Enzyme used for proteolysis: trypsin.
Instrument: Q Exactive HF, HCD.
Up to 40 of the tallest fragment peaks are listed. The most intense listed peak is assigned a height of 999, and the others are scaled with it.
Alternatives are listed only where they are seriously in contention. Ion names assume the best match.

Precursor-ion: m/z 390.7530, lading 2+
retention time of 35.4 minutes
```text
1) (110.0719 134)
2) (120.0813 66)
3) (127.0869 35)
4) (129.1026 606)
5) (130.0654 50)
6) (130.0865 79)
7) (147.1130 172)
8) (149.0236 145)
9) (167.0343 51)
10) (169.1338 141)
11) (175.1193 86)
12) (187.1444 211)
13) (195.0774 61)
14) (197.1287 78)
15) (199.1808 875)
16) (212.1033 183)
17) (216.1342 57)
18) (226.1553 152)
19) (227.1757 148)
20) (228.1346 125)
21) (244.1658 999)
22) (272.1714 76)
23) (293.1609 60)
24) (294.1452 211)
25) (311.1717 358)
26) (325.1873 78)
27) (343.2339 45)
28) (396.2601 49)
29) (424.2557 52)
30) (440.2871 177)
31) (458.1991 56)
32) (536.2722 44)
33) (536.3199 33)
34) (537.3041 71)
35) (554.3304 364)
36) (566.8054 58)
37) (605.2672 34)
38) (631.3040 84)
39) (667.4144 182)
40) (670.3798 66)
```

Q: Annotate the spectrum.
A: y1-H2O (129.1026), y1-NH3 (130.0865), y1 (147.1130), int PV-CO (169.1338), int PV (197.1287), a2 (199.1808), int NP (212.1033), y2-H2O (226.1553), b2 (227.1757), int IN (228.1346), y2 (244.1658), int NPV (311.1717), int INP (325.1873), y3 (343.2339), int INPV (424.2557), y4 (440.2871), y5-NH3 (537.3041), y5 (554.3304), y6 (667.4144)

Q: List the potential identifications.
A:
- IINPVPK, probability 0.99

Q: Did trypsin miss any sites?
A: No missed cleavages.

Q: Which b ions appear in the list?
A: b2.

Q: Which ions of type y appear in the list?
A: y1, y2, y3, y4, y5 and y6.